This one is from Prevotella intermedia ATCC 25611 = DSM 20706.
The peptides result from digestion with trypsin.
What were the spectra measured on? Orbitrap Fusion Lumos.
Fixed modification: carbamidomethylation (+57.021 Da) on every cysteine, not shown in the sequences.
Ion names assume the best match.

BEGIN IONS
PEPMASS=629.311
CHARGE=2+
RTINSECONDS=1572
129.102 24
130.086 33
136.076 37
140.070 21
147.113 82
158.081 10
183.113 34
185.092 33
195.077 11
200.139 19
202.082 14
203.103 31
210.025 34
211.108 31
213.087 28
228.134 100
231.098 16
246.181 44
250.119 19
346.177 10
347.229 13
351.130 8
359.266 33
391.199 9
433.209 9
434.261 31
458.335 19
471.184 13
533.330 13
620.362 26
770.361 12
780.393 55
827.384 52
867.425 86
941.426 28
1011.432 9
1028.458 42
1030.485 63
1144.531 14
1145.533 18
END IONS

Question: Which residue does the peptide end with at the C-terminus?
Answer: Lysine (K).

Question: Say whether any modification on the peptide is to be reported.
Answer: No, none to report.

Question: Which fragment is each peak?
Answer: y1 (147.11); y2 (246.18); y3 (347.23); y4 (434.26); y5 (533.33); y6 (620.36); y7 (780.39); y8 (867.43); y9 (1030.49); y10 (1144.53); b2 (228.13); b3 (391.20); y1-H2O (129.10); y1-NH3 (130.09); b2-NH3 (211.11); a2 (200.14); imm Y (136.08); y10 M+1 (1145.53)

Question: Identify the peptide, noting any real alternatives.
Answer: LNYSCSVSTVK, confident, 99%

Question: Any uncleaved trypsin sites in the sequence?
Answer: None.